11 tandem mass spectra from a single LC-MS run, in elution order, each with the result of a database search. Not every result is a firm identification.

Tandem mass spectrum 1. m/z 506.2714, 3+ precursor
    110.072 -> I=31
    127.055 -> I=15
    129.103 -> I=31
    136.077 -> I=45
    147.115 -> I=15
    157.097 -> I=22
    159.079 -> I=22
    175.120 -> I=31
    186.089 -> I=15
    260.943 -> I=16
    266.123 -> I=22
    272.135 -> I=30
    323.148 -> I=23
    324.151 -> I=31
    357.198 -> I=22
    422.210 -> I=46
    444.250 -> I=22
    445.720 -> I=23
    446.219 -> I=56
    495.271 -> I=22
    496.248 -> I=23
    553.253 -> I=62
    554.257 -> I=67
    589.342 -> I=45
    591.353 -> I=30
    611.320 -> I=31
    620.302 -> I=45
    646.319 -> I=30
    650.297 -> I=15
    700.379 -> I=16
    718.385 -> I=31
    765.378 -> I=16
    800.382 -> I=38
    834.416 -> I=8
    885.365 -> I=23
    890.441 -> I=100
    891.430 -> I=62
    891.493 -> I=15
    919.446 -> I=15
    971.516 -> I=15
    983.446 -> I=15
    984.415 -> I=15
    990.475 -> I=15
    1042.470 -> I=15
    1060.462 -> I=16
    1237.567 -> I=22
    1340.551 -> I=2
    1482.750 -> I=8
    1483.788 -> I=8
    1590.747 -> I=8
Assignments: no assignments
Putative peptide: unidentified
Precursor neutral mass: 1515.792 Da

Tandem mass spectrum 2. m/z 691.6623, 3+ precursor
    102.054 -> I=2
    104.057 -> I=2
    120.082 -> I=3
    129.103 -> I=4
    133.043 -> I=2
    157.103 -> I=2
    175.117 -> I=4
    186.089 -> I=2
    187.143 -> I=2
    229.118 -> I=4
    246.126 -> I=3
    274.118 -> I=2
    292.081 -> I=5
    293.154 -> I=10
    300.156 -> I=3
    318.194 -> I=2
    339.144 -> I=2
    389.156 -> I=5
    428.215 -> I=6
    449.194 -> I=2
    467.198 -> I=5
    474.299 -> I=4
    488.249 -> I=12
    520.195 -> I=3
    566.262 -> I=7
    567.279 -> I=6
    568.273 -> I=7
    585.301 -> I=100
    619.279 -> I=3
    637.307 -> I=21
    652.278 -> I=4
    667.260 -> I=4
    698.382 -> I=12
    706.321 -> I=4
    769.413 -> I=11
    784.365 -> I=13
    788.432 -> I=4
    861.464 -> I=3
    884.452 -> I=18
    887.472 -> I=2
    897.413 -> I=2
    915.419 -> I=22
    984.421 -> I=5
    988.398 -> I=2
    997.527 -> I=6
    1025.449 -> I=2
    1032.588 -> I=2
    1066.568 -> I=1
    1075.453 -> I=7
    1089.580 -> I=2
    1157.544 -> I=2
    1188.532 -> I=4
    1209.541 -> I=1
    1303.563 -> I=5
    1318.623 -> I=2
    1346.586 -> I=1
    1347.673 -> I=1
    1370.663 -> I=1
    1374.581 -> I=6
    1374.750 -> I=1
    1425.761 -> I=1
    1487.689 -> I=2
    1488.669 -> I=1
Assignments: {"y1 +R": 175.117, "y4 +PSE": 488.249, "y5 +P": 585.301, "y5 2+": 293.154, "y6 +I": 698.382, "y7 +A": 769.413, "y8 +D": 884.452, "y9 +L": 997.527, "y10 +C[Carbamidomethyl]": 1157.544, "b4": 339.144, "b5 +Q": 467.198, "b6 +V": 566.262, "b7 +A": 637.307, "b8 +F": 784.365, "b9 +M": 915.419, "b10 +C[Carbamidomethyl]": 1075.453, "b11 +L": 1188.532, "b12 +D": 1303.563, "b12 2+": 652.278, "b13 +A": 1374.581, "b14 +I": 1487.689, "y5-H2O": 567.279, "y5-NH3": 568.273, "y13-H2O": 1488.669, "b5-H2O": 449.194, "b9-H2O": 897.413, "int(GQ)": 186.089, "int(LD)": 229.118, "int(MC[Carbamidomethyl])": 292.081, "int(LDA)": 300.156, "imm(E)": 102.054, "imm(F)": 120.082, "imm(C(cam))": 133.043}
Putative peptide: SGHGQVAFMC[Carbamidomethyl]LDAIPPSER as its M+1 isotope 90%
Modifications: carbamidomethylation on C10
Share of listed intensity explained: 80%
Precursor neutral mass: 2071.965 Da (M+1 peak)

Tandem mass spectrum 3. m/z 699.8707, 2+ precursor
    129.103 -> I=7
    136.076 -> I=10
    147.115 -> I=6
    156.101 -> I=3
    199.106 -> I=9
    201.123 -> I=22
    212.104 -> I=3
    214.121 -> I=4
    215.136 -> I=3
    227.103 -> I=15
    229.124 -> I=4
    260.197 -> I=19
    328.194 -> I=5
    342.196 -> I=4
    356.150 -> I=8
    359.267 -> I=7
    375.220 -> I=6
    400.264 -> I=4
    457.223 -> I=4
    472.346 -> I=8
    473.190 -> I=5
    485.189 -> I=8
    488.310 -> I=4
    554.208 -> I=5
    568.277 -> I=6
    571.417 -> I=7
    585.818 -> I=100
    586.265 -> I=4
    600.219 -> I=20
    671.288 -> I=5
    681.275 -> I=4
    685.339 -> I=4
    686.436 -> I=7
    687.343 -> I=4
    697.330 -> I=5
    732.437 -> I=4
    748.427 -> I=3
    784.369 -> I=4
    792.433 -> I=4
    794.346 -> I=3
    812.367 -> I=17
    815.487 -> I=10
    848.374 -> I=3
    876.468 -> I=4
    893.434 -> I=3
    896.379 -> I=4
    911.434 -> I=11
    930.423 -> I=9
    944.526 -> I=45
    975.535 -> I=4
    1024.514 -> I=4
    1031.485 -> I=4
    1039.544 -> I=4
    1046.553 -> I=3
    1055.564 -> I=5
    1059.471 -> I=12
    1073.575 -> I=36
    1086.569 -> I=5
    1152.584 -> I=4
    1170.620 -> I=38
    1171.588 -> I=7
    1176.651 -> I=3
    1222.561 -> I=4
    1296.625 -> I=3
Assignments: {"y3 +VEK": 375.220, "y7": 815.487, "y8 +E": 944.526, "y9 +E": 1073.575, "y10 +P": 1170.620, "y10 2+": 585.818, "b6": 697.330, "b9 +KQA": 1024.514, "y9-H2O": 1055.564, "a2": 201.123, "int(KQA)": 328.194}
Putative peptide: IDPEEIKQAVEK 35% / IPDEEIKQAVEK 10%
The peaks leave doubt about the order of one residue pair.
Precursor neutral mass: 1397.727 Da

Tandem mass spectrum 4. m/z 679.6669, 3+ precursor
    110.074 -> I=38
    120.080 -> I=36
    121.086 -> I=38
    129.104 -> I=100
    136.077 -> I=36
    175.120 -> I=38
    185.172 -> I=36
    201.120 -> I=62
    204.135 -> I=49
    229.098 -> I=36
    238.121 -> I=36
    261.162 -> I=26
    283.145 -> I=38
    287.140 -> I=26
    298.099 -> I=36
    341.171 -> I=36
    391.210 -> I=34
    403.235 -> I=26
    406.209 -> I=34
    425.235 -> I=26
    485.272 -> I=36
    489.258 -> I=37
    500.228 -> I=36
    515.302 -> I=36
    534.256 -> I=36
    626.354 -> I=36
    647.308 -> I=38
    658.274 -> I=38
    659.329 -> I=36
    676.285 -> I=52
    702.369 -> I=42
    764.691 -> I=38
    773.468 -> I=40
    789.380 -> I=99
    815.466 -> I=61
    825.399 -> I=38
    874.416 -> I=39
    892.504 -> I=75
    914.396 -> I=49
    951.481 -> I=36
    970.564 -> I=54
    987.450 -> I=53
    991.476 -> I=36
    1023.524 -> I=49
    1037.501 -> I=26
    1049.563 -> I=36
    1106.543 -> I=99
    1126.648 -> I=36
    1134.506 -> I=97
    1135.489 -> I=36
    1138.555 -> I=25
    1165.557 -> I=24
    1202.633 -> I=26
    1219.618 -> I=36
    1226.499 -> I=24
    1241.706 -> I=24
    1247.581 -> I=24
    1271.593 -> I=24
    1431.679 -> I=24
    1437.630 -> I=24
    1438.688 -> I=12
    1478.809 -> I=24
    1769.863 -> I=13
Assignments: no assignments
Putative peptide: no peptide assigned
Precursor neutral mass: 2035.979 Da

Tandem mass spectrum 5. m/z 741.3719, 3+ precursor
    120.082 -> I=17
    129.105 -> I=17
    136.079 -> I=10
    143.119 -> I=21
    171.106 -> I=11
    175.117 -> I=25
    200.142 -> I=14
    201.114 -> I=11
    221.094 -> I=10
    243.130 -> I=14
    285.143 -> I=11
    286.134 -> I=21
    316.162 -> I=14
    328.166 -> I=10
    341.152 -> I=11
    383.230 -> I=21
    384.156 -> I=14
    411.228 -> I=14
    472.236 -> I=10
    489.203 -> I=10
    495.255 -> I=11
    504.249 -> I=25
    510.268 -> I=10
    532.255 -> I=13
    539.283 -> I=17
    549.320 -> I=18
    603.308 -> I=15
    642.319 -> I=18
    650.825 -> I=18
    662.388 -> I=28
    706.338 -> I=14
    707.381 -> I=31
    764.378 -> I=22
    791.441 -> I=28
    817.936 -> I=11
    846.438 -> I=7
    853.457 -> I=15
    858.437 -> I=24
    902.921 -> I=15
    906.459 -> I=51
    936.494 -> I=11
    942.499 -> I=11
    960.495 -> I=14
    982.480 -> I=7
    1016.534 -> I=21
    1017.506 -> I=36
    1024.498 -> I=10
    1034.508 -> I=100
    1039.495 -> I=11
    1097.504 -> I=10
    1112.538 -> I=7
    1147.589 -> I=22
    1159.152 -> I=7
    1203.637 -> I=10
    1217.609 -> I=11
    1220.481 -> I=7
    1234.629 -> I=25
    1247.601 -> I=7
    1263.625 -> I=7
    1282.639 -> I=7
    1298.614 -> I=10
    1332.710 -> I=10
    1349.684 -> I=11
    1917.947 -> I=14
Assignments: no assignments
Putative peptide: no peptide assigned
Precursor neutral mass: 2221.094 Da

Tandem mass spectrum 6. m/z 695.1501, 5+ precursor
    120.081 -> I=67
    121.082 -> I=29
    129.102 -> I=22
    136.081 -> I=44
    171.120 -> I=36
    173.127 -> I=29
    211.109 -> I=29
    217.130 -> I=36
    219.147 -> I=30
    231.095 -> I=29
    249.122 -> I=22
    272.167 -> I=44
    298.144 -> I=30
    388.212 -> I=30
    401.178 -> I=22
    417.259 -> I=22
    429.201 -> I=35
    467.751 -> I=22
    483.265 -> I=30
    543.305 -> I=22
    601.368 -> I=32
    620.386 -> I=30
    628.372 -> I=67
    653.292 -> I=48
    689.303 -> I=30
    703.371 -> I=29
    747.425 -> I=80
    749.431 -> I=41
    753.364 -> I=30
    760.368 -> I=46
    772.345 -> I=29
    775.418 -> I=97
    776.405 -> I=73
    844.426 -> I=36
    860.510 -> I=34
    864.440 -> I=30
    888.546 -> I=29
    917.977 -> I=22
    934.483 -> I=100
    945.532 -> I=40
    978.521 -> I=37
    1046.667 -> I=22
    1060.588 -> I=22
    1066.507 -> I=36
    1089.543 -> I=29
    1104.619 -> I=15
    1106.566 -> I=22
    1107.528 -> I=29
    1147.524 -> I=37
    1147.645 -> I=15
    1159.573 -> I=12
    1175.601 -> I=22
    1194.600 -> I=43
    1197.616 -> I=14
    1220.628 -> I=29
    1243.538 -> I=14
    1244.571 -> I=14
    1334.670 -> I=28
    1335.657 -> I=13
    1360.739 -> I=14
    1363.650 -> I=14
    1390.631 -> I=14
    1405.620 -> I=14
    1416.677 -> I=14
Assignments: no assignments
Putative peptide: not identified
Precursor neutral mass: 3470.714 Da

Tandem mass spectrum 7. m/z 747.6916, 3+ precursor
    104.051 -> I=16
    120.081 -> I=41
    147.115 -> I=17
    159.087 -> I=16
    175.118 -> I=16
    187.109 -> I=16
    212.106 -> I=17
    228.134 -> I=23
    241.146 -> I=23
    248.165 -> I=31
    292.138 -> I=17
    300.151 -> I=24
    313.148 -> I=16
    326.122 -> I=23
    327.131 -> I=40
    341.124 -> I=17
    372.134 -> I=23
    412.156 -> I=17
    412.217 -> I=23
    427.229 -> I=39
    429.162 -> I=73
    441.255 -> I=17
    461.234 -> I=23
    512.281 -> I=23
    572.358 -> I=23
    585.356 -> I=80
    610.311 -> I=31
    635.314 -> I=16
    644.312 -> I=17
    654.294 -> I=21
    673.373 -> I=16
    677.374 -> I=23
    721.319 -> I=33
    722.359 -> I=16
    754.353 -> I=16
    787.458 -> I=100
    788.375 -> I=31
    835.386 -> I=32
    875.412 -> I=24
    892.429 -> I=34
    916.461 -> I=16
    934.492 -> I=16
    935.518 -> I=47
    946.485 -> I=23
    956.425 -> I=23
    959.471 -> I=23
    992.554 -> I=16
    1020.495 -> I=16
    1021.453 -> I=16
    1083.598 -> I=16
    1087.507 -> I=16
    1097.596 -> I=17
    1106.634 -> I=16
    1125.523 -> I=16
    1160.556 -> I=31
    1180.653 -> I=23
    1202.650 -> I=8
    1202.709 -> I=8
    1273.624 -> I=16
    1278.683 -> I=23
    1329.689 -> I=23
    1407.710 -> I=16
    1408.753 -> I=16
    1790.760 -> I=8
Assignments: no assignments
Putative peptide: unassigned
Precursor neutral mass: 2240.053 Da

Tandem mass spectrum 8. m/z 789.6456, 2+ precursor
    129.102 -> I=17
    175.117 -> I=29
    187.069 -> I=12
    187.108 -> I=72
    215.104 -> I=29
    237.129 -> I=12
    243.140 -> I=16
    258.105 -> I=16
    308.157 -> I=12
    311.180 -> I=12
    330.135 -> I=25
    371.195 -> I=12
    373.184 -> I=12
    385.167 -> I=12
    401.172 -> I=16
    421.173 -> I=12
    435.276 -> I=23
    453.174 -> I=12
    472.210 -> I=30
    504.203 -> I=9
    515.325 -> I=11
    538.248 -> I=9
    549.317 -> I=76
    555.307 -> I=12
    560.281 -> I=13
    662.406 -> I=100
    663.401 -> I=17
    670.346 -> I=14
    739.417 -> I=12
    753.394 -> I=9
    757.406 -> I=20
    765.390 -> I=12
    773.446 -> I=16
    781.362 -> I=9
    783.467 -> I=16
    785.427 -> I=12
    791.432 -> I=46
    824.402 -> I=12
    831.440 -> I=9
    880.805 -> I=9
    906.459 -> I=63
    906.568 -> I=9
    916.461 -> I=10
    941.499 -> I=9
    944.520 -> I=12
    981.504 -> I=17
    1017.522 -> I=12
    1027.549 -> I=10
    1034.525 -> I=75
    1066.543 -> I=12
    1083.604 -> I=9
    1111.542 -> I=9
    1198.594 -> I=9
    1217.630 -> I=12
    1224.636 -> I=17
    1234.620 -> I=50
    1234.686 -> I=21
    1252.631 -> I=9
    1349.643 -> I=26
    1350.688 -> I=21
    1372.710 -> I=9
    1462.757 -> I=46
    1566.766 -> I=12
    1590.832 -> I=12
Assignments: no assignments
Putative peptide: none found
Precursor neutral mass: 1577.277 Da

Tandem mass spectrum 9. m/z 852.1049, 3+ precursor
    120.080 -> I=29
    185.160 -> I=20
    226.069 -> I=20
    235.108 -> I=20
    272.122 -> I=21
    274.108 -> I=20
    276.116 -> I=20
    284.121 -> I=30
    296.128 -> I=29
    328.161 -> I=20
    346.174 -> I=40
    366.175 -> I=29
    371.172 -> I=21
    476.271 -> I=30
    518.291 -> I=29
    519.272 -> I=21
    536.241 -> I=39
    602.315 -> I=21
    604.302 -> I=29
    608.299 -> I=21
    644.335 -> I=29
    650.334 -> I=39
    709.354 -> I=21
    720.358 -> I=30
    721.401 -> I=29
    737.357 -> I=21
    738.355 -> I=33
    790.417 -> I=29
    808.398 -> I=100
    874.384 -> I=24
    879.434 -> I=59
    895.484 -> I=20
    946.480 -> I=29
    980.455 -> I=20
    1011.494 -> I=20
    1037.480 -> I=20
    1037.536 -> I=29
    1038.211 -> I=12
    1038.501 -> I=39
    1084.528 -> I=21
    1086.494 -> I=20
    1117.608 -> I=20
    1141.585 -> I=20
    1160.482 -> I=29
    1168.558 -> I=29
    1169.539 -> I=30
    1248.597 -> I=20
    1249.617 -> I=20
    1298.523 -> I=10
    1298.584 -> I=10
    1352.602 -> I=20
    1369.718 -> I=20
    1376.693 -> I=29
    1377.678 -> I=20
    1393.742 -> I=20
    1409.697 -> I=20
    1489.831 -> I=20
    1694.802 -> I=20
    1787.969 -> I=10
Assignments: no assignments
Putative peptide: unidentified
Precursor neutral mass: 2553.293 Da

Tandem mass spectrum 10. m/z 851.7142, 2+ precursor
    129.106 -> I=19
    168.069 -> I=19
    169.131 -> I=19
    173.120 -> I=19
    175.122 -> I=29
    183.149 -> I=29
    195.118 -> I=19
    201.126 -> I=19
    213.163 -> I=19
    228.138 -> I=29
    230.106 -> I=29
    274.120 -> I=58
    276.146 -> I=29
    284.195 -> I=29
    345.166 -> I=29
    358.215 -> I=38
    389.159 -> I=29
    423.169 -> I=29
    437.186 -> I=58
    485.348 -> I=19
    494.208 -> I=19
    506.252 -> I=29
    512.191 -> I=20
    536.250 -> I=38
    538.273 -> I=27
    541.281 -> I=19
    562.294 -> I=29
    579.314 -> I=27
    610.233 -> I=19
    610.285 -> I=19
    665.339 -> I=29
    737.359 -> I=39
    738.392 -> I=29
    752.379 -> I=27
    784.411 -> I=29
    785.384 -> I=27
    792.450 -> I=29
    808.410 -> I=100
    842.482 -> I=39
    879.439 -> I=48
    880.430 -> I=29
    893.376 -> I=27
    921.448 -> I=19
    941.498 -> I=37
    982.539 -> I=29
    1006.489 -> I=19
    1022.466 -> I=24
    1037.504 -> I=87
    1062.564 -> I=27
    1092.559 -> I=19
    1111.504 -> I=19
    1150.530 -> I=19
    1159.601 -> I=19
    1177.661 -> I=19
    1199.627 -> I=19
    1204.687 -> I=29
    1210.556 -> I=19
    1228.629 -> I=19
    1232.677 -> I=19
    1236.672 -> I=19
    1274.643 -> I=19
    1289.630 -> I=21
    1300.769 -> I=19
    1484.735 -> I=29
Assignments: no assignments
Putative peptide: unassigned
Precursor neutral mass: 1701.414 Da

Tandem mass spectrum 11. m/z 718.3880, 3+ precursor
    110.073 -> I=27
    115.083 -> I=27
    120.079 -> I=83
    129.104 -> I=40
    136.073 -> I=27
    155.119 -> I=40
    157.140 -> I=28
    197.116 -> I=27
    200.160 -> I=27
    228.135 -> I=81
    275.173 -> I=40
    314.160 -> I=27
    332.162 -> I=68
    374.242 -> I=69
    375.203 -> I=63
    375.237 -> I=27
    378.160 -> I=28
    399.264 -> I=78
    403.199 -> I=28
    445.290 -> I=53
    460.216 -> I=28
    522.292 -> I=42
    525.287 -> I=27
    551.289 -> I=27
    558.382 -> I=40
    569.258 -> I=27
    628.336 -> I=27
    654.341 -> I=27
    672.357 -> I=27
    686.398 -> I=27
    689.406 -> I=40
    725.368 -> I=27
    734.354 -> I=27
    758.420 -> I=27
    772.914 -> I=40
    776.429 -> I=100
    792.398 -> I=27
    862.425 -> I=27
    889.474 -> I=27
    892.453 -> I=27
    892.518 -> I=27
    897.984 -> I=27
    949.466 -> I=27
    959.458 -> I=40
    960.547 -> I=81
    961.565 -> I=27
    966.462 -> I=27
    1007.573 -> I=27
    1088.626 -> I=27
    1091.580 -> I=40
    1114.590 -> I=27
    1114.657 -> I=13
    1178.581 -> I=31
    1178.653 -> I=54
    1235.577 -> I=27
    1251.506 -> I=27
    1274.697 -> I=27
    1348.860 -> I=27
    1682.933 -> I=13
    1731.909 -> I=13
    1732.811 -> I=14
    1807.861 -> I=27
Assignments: {"y3 +GAK": 275.173, "y4 +V": 374.242, "y7 +MLA": 689.406, "y8 +S": 776.429, "y10 +AL": 960.547, "y11 +M": 1091.580, "b2 +NI": 228.135, "b3 +F": 375.203, "y1-H2O": 129.104, "y8-H2O": 758.420, "y13-NH3": 1274.697, "int(FSP)": 332.162, "imm(F)": 120.079}
Putative peptide: NIFFSPVGISMALSMLAVGAK 60% / NIFFSPVGIAM[Oxidation]ALSMLAVGAK 30%
Different peptides fit this precursor.
Precursor neutral mass: 2152.142 Da

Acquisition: Derived from Cyprinus carpio. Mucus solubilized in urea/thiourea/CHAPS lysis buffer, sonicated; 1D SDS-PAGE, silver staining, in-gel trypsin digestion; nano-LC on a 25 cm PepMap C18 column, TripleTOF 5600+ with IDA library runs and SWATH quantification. Sample details: material: skin mucus; treatment: Ichthyophthirius multifiliis exposure by cohabitation; time: 1 day post-exposure; group: exposed 1 day. The peptides result from digestion with trypsin. Tandem mass spectra were obtained on TripleTOF 5600.